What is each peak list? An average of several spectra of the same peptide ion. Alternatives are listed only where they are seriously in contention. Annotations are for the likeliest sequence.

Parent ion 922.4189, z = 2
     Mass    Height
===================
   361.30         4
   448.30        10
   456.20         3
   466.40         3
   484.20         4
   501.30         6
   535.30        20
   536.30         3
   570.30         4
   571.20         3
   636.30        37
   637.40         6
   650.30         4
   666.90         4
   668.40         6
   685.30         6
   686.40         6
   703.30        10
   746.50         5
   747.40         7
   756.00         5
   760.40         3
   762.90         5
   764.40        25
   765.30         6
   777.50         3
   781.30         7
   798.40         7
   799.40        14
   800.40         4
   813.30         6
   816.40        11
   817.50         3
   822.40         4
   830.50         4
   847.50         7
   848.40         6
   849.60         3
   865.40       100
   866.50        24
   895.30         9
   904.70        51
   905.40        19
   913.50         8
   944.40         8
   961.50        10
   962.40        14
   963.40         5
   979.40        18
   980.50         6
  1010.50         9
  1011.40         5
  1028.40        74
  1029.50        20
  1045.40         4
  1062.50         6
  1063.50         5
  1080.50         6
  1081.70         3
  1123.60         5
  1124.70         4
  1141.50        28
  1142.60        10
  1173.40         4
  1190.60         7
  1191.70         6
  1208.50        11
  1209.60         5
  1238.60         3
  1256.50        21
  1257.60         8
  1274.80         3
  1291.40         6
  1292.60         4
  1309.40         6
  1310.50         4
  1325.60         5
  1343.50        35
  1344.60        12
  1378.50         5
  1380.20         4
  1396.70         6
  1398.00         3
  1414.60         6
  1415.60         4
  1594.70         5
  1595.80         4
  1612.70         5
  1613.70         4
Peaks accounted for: 361.30 = y(3) +EGR | 448.30 = y(4) +S | 535.30 = y(5) +S | 636.30 = y(6) +T | 764.40 = y(7) +Q | 865.40 = y(8) +T | 1028.40 = y(9) +Y | 1141.50 = y(10) +L | 1256.50 = y(11) +D | 1343.50 = y(12) +S | 1414.60 = y(13) +A | 822.40 = y(15)^2 +DN | 501.30 = b(5) | 703.30 = b(7) +SD | 816.40 = b(8) +L | 979.40 = b(9) +Y | 1080.50 = b(10) +T | 1208.50 = b(11) +Q | 1612.70 = b(15) | 747.40 = y(7)-NH3 | 1010.50 = y(9)-H2O | 1123.60 = y(10)-H2O | 1238.60 = y(11)-H2O | 1325.60 = y(12)-H2O | 484.20 = b(5)-NH3 | 570.30 = b(6)-H2O | 685.30 = b(7)-H2O | 686.40 = b(7)-NH3 | 798.40 = b(8)-H2O | 799.40 = b(8)-NH3 | 961.50 = b(9)-H2O | 962.40 = b(9)-NH3 | 1062.50 = b(10)-H2O | 1190.60 = b(11)-H2O | 1594.70 = b(15)-H2O | 913.50 = p-H2O^2 | 536.30 = y(5) isotope | 637.40 = y(6) isotope | 765.30 = y(7) isotope | 800.40 = b(8)-NH3 isotope | 817.50 = b(8) isotope | 866.50 = y(8) isotope | 963.40 = b(9)-NH3 isotope | 980.50 = b(9) isotope | 1029.50 = y(9) isotope | 1081.70 = b(10) isotope | 1124.70 = y(10)-H2O isotope | 1142.60 = y(10) isotope | 1191.70 = b(11)-H2O isotope | 1209.60 = b(11) isotope | 1257.60 = y(11) isotope | 1344.60 = y(12) isotope | 1415.60 = y(13) isotope | 1613.70 = b(15) isotope
Top hit: LSDNASDLYTQTSSEGR (prob. 99%)
Chemical formula: C74H118N22O33 | Share of listed intensity explained: 75% | Protein: Phosphatidylethanolamine N-methyltransferase (cho2, O74787) | Species: Schizosaccharomyces pombe | Residues the ladder does not order: L1-S2, D3-N4, G16-R17

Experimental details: The sample under study is from Schizosaccharomyces pombe. Fragmentation | CID. The fragment scans are low resolution (about ±0.5 m/z).